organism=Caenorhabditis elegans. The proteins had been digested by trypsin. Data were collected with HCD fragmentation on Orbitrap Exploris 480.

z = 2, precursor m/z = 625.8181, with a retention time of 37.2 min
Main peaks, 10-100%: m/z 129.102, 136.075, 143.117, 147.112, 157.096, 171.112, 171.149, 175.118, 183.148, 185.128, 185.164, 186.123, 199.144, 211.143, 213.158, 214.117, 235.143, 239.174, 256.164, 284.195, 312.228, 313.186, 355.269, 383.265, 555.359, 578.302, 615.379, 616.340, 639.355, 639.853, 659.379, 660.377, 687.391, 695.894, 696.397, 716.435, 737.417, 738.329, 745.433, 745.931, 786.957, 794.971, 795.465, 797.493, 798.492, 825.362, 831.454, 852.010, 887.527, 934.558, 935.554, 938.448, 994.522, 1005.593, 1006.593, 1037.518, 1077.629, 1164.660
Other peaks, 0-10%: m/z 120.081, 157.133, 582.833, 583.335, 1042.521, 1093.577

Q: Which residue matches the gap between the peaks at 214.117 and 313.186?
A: gap=99.069; residue=valine (V); residue mass=99.068

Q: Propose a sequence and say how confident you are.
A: NVVLSC[Carbamidomethyl]FAQGR
Confidence: 0.99

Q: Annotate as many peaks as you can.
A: 120.081 -> imm F, 175.118 -> y1, 186.123 -> a2, 214.117 -> b2, 312.228 -> int(VVL), 313.186 -> b3, 578.302 -> y5, 738.329 -> y6, 825.362 -> y7, 938.448 -> y8, 1037.518 -> y9

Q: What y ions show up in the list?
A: y1, y5, y6, y7, y8 and y9.

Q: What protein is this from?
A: Actin-related protein 4 (swsn-6, Q9N4N4), residues 160 to 170.